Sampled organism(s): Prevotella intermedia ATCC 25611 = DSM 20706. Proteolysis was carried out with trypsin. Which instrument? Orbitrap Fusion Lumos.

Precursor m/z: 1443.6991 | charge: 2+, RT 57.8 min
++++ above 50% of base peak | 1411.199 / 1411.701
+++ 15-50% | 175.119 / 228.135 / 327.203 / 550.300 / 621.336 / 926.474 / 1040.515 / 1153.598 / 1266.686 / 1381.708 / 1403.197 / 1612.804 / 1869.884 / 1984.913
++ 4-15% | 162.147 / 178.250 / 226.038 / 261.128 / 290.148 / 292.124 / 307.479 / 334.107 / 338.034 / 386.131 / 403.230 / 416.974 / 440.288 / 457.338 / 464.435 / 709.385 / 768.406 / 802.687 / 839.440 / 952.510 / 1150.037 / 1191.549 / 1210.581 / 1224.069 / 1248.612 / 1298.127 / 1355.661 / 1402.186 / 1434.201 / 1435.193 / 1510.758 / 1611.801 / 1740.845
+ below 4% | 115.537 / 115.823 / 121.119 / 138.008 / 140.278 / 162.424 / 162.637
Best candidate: LNVLM[+15.9949]GEKDEETEDILNSAFAFLDR isolated at M+1 [probable]
Mods: oxidation on M5; Formula: C125H197N31O45S; Calculated mass: 2884.3801 Da
Ion assignments: y1 +R (175.119), y2 +D (290.148), y3 +L (403.230), y4 +F (550.300), y5 +A (621.336), y6 +F (768.406), y7 +A (839.440), y8 +S (926.474), y9 +N (1040.515), y10 +L (1153.598), y11 +I (1266.686), y12 +D (1381.708), y13 +E (1510.758), y14 +T (1611.801), y15 +E (1740.845), y16 +E (1869.884), y17 +D (1984.913), y20++ +GEK (1150.037), b2 +LN (228.135), b3 +V (327.203), b4 +L (440.288), b7-CH4SO (709.385), b9-CH4SO (952.510), parent-CH4SO++ (1411.199), parent-H2O++ (1434.201), internal LM[+15.9949] (261.128), internal M[+15.9949]GE (334.107), parent-CH4SO++ isotope (1411.701), y14 isotope (1612.804)